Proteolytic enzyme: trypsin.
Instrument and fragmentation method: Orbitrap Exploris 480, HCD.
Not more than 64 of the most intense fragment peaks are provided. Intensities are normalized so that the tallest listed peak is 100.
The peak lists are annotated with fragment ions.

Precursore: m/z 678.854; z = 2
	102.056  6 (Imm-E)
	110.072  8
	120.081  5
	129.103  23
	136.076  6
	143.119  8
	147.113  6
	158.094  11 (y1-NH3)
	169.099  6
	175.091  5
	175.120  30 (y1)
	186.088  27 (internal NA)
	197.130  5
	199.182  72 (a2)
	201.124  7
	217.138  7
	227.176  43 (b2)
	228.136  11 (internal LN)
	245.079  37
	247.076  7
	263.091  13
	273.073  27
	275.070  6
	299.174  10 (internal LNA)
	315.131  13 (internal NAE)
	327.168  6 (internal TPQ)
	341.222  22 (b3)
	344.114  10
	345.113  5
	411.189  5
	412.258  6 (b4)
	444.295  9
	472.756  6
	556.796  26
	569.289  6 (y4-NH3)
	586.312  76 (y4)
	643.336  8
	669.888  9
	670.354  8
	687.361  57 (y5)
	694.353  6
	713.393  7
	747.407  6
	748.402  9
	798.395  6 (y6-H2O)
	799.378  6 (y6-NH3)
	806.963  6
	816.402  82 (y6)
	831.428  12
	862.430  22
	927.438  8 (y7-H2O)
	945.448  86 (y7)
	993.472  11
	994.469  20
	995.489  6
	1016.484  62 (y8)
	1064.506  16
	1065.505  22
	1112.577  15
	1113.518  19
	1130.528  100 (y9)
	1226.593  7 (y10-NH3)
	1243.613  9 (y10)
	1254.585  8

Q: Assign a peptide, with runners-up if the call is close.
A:
- LLNAEETPQWR (confidence 0.99)

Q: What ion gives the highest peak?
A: m/z 1130.528 is labelled y9, which refers to the last 9 residues (NAEETPQWR), charge 1+.

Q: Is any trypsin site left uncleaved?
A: None present.

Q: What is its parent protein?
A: Methyl-accepting chemotaxis protein (C3Y92_11605, A0A4P6HL20, Solidesulfovibrio carbinolicus), residues 140 to 150.